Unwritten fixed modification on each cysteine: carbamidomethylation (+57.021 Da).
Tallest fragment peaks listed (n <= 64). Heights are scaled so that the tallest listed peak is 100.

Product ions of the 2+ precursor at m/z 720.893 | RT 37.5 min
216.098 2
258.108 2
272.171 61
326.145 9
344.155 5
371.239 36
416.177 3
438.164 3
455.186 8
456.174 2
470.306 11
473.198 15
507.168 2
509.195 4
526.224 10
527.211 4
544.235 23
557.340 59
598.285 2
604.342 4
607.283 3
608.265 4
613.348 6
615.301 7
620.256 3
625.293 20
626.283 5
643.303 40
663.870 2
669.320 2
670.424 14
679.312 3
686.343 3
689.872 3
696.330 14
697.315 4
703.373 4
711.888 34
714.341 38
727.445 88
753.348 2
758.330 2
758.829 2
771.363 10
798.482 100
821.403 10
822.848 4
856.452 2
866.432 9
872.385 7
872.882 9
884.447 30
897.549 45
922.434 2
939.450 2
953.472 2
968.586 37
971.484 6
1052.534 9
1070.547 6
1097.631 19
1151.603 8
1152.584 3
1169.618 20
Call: GGTQEAVAGISVVPR [very high]
Molecular formula: C61H105N19O21 | Calculated monoisotopic mass: 1439.7732 Da | Cleavages seen: 12 of 14 | Measured neutral mass: 1439.771 Da
Annotated peaks: 272.17 y2 | 371.24 y3 | 470.31 y4 | 557.34 y5 | 670.42 y6 | 727.45 y7 | 798.48 y8 | 897.55 y9 | 968.59 y10 | 1097.63 y11 | 613.35 y12++ | 663.87 y13++ | 216.10 b3 | 344.16 b4 | 473.20 b5 | 544.24 b6 | 643.30 b7 | 714.34 b8 | 771.36 b9 | 884.45 b10 | 971.48 b11 | 1070.55 b12 | 1169.62 b13 | 604.34 y12-H2O++ | 326.15 b4-H2O | 455.19 b5-H2O | 456.17 b5-NH3 | 526.22 b6-H2O | 527.21 b6-NH3 | 625.29 b7-H2O | 626.28 b7-NH3 | 696.33 b8-H2O | 697.32 b8-NH3 | 753.35 b9-H2O | 866.43 b10-H2O | 953.47 b11-H2O | 1052.53 b12-H2O | 1151.60 b13-H2O | 1152.58 b13-NH3 | 686.34 a8 | 856.45 a10 | 711.89 parent-H2O++ | 258.11 internal QE | 416.18 internal GTQE

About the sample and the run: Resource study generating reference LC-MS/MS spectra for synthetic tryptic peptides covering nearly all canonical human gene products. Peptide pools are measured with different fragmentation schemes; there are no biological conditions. The sample: run type: standard. Fragmentation | HCD. Material: synthetic peptides.